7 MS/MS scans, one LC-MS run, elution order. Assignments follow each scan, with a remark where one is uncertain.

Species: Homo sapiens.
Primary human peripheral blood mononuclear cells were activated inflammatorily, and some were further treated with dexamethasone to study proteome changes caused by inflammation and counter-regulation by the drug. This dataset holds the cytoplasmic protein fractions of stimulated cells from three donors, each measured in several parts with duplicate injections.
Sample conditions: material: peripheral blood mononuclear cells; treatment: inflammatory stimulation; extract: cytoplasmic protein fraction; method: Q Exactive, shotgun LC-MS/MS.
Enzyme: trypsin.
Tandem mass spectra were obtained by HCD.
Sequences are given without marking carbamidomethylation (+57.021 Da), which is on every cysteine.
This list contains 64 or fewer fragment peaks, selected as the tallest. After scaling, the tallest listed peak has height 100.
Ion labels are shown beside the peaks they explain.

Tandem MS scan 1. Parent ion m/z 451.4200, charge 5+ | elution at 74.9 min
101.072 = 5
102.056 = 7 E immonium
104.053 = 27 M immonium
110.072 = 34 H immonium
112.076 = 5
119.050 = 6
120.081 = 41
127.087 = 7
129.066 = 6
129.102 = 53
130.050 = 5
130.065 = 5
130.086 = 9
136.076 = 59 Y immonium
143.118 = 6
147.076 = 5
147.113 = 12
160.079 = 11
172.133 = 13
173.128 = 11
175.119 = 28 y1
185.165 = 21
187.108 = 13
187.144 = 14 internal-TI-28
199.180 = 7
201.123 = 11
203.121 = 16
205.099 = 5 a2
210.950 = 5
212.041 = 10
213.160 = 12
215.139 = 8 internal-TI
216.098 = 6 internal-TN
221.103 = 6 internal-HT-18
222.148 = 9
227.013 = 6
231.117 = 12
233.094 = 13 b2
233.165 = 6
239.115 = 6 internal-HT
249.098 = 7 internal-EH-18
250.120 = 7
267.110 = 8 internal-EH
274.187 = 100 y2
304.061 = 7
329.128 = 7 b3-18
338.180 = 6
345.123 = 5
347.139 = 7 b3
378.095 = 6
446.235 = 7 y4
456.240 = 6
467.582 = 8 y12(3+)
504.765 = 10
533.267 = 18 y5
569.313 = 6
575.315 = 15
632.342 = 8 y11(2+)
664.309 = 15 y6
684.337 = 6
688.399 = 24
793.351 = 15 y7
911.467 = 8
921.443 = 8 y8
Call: MTNYDVEHTIKKEMSGDVR (confidence 99%)

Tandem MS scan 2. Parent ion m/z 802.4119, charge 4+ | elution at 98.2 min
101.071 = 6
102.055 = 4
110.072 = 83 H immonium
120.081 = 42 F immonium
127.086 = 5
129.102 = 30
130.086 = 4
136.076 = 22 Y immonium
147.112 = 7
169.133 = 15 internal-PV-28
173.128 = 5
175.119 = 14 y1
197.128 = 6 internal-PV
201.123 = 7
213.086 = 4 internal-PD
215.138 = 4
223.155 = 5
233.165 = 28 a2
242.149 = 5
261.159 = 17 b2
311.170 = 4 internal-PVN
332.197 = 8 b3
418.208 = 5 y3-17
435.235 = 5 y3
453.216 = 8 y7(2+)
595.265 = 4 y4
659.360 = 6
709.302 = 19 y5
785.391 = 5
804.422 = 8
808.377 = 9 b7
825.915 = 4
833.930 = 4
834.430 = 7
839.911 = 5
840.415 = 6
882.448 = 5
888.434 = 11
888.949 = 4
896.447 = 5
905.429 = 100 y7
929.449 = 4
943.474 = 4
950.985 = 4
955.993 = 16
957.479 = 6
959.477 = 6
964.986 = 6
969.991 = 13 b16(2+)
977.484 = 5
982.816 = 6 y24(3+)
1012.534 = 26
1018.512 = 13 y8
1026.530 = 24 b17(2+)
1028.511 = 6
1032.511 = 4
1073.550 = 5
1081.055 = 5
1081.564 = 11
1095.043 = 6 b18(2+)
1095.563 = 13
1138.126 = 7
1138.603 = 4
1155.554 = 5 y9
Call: LFAYPDTHRHRLGPNYLHIPVNCPYR (confidence 90%)

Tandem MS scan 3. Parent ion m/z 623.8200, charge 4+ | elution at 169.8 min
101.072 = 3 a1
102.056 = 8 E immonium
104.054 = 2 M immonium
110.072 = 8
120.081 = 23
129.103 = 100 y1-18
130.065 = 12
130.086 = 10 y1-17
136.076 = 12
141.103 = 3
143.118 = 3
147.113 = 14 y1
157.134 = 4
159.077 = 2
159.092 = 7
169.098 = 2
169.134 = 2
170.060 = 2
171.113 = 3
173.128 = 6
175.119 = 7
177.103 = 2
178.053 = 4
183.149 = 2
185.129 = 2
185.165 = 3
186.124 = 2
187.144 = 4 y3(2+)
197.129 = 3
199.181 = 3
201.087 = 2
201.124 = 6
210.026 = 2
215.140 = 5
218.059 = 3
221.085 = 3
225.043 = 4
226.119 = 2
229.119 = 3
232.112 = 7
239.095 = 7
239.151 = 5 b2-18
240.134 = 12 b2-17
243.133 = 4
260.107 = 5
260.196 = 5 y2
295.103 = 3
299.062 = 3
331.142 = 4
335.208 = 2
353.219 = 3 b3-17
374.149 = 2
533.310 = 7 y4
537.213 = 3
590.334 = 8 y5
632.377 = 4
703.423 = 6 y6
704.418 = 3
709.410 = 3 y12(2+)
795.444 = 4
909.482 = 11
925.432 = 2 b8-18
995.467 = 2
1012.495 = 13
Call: QKLEEDAEMKSLEEKIGCLLK isolated at M+1 (confidence 55%); alternatively Q[Deamidated]KLEEDAEMKSLEEKIGCLLK (confidence 35%)
A deamidated peptide is hard to tell from a heavier isotope of the unmodified one.

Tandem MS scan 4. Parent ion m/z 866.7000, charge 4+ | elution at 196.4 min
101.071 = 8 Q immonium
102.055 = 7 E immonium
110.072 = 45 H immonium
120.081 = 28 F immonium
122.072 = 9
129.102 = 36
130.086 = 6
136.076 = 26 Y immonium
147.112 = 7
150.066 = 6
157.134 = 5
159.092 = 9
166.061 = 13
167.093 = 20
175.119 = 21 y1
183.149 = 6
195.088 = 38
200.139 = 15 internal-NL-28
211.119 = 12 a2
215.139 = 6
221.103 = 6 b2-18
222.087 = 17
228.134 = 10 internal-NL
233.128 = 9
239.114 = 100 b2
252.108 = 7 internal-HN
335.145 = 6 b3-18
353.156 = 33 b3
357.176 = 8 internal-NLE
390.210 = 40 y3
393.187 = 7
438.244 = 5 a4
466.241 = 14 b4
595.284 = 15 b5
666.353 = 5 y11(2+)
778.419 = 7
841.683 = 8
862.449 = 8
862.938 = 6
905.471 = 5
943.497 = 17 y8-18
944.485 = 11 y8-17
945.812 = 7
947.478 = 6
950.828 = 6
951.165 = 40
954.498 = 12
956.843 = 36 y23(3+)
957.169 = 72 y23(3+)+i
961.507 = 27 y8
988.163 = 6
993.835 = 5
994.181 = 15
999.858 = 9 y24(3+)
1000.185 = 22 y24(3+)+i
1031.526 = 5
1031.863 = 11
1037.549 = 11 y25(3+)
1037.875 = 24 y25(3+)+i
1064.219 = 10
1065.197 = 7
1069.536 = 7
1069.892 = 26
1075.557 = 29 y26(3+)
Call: THNLEPYFESFINNLRRRVDQLKSDQSR isolated at M+1 (confidence 90%)

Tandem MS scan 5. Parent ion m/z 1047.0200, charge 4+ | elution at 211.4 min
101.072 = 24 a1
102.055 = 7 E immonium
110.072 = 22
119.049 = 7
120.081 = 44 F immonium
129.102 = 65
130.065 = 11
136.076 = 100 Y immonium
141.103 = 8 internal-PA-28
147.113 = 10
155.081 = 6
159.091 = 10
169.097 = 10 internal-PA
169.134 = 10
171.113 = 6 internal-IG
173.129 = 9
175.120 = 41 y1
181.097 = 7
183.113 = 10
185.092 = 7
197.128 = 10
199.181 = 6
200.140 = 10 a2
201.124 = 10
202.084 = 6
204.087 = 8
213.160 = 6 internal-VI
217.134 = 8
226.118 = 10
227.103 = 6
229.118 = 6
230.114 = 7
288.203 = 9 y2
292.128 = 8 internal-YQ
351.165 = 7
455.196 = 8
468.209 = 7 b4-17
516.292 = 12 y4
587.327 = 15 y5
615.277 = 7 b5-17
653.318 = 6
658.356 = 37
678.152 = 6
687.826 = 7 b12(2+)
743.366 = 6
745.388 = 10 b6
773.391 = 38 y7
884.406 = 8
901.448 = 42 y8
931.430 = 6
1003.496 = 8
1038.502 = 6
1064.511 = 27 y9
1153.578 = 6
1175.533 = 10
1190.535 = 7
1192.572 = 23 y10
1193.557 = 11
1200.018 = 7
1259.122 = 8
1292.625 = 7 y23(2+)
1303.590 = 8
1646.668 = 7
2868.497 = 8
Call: QVQEFLKDGDDVIIIGVFKGESDPAYQQYQDAANNLR isolated at M+1 (confidence 90%)

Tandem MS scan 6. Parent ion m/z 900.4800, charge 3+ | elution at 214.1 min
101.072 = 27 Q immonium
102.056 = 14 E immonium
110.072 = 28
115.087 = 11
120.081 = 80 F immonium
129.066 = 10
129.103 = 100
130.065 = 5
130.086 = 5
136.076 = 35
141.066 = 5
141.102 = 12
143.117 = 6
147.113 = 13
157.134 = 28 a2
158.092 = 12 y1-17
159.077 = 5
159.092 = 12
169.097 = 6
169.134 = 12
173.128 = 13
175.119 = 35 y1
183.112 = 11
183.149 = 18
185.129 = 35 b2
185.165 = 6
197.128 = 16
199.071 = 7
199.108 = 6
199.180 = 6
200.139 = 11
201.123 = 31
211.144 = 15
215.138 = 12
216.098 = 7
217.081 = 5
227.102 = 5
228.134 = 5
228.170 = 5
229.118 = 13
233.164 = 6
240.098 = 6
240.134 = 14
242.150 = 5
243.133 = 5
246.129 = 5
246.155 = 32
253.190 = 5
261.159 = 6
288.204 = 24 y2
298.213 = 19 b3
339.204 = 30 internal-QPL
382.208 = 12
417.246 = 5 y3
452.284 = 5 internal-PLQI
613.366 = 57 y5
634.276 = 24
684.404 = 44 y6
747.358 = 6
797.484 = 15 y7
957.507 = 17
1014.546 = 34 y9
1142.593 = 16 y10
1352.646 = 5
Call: AILFSQPLQITDTQQGCIAPVELR isolated at M+1 (confidence 90%)

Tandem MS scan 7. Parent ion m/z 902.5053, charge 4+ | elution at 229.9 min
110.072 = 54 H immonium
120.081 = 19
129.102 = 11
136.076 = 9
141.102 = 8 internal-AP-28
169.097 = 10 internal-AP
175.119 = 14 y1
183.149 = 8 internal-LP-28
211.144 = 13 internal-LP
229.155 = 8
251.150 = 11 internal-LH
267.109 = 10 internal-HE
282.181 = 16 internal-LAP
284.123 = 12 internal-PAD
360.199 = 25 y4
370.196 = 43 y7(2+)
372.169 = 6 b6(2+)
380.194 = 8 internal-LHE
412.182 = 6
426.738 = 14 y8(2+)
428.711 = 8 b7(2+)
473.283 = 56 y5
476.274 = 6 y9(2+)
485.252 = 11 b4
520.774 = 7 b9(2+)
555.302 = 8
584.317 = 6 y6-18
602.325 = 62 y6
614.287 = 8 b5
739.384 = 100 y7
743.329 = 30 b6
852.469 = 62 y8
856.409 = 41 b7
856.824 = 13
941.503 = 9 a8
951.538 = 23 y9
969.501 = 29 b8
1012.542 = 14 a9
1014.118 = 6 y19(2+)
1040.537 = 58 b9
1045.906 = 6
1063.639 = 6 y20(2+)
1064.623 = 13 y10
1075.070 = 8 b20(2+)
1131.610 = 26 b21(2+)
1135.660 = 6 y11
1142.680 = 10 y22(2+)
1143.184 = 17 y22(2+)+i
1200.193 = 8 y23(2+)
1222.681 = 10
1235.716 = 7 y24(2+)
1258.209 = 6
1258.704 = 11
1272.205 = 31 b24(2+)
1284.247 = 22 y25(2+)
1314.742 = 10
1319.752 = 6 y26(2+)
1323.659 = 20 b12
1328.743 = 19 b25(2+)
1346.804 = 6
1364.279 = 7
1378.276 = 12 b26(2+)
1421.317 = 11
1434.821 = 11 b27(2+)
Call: AREQEELLAPADGTVELVRALPLALVLHELGAGR (confidence 99%)